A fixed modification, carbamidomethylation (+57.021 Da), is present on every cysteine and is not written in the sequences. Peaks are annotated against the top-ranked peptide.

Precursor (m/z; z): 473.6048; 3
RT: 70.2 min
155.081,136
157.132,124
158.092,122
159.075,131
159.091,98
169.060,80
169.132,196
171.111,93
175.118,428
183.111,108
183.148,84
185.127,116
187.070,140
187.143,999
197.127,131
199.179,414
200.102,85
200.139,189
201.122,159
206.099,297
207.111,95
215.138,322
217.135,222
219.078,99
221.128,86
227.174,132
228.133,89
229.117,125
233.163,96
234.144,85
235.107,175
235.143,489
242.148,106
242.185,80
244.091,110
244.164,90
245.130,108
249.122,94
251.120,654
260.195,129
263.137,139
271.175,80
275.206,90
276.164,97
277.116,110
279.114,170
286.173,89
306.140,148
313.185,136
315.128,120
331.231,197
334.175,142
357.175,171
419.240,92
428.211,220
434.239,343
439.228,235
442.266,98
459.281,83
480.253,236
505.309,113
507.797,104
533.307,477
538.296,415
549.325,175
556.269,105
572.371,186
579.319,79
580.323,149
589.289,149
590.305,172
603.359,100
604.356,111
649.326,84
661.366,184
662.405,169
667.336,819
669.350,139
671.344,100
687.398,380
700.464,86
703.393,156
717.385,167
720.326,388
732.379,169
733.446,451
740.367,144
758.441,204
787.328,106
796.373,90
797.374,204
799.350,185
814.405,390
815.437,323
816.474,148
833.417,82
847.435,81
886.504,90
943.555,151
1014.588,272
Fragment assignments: 533.307 (b5); 687.398 (y6); 434.239 (b4); 758.441 (y7); 331.231 (y3); 200.139 (b2); 572.371 (y5); 661.366 (b7); 260.195 (y2); 505.309 (a5); 604.356 (b6); 183.111 (b2-NH3); 442.266 (y4-NH3); 886.504 (y9); 847.435 (b9); 242.185 (y2-H2O); 271.175 (b3)
Call: KAAYVAGADLQALK
Probability: 99%
Calculated mass: 1417.7929 Da
Precursor error: -0.2 ppm
Explained intensity: 16%
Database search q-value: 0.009
Neutral mass: 1417.793 Da

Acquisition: Protein cleavage by trypsin. Instrument = Q Exactive.